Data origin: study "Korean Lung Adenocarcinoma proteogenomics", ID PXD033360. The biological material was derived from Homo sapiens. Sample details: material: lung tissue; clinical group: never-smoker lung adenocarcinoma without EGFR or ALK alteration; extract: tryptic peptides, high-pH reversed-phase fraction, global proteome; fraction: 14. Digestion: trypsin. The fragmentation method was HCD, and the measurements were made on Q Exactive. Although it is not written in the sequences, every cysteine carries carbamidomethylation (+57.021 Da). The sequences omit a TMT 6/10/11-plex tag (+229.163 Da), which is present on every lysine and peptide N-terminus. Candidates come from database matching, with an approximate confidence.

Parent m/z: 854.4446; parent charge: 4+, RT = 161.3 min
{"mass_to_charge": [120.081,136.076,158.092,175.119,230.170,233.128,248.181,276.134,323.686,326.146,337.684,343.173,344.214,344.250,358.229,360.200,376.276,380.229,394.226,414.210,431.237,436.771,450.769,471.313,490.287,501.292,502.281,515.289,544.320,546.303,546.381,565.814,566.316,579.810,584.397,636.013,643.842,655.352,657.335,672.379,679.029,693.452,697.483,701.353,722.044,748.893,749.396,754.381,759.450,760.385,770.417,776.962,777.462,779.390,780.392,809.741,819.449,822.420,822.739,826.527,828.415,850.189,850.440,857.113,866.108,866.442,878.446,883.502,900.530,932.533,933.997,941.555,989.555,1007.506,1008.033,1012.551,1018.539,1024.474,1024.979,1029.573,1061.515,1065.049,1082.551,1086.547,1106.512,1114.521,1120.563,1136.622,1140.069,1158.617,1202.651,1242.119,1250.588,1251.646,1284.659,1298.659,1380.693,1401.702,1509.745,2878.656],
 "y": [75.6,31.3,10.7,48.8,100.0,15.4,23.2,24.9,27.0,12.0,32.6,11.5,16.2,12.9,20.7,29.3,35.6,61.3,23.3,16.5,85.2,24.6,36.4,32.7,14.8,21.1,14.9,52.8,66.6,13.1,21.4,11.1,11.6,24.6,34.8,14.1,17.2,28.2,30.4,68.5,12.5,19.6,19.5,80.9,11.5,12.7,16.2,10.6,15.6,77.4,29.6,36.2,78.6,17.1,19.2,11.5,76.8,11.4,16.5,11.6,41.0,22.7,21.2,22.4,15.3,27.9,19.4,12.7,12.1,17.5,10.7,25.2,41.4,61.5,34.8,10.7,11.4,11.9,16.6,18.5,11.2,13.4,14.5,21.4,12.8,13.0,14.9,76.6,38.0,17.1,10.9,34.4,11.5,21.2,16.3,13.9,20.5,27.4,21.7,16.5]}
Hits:
1. RCQILEEQDFKEEDFGLFQLAGQR 0.99
PTMs: only the fixed ones; Elemental formula: C145[13C]8H238N38[15N]2O46S; Matched intensity: 61%; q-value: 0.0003; Taxon: Homo sapiens; Precursor neutral mass: 3413.749 Da; Residues the ladder does not order: R1-C2, G22-Q23
Peak identities: y1 175.12, y3 360.20, y4 431.24, y5 544.32, y6 672.38, y7 819.45, y8 932.53, y9 989.56, y10 1136.62, y11 1251.65, y12 1380.69, y13 1509.75, y14^2+ 934.00, y16^2+ 1065.05, b2 546.30, b3^2+ 337.68, b4^2+ 394.23, b5 900.53, b5^2+ 450.77, b6 1029.57, b6^2+ 515.29, b7 1158.62, b7^2+ 579.81, b8^2+ 643.84, b9 1401.70, b9^2+ 701.35, b11^3+ 636.01, b12^3+ 679.03, b13^2+ 1082.55, b13^3+ 722.04, b14^2+ 1140.07, b14^3+ 760.39, b16^2+ 1242.12, b16^3+ 828.42, b17^2+ 1298.66, b17^3+ 866.11, y1-NH3 158.09, y3-NH3 343.17, y4-NH3 414.21, y6-NH3 655.35, y17-NH3^2+ 1120.56, b3-NH3 657.34, b4-NH3 770.42, b5-NH3 883.50, b6-NH3 1012.55, prec-NH3^4+ 850.19, FQ internal 276.13, Imm-F 120.08, whole tag 230.17, prec-NH3^4+ iso1 850.44, b17^3+ iso1 866.44